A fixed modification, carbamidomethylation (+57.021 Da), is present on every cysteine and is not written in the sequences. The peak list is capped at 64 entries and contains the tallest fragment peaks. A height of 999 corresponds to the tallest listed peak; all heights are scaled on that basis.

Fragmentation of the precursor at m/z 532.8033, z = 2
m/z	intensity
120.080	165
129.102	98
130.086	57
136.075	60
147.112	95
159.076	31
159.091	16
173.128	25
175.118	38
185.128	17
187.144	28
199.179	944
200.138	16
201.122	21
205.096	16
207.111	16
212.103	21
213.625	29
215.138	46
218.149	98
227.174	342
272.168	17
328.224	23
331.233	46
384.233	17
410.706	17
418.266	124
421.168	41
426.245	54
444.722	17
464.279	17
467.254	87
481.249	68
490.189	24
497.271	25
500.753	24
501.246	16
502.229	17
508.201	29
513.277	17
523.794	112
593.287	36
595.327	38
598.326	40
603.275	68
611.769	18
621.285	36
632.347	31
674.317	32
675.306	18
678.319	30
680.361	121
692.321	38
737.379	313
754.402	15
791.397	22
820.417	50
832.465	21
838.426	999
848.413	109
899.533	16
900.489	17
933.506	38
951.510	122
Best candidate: LLTGFDSLAK
Posterior probability: 99%
PTMs: none; Calculated monoisotopic mass: 1063.5914 Da; Error: +0.6 ppm; Backbone bonds with an ion: 8 of 9; From protein: Eukaryotic translation initiation factor 3 subunit C (eif-3.C, O02328); Observed mass: 1063.592 Da; Order not fixed by the main ion series: F5-D6
Peak labels: imm(F) (120.080), y1-H2O (129.102), y1-NH3 (130.086), y1 (147.112), int(TG) (159.076), int(LA) (185.128), int(LT-CO) (187.144), a2 (199.179), y2-H2O (200.138), y2-NH3 (201.122), int(GF) (205.096), int(LT) (215.138), y2 (218.149), b2 (227.174), b3 (328.224), y3 (331.233), y4 (418.266), int(TGFD) (421.168), y9-H2O²⁺ (467.254), precursor-H2O²⁺ (523.794), y6 (680.361), y7 (737.379), y8-H2O (820.417), y8 (838.426), y9-H2O (933.506), y9 (951.510)

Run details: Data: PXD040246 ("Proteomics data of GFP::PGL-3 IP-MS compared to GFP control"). This sample is of Caenorhabditis elegans origin. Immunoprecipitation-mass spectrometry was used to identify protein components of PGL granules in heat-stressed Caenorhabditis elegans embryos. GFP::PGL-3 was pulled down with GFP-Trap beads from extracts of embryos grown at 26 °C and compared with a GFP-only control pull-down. Peptides were generated by digestion with trypsin. The measurements used Orbitrap Exploris 480 as the mass spectrometer and HCD for fragmentation.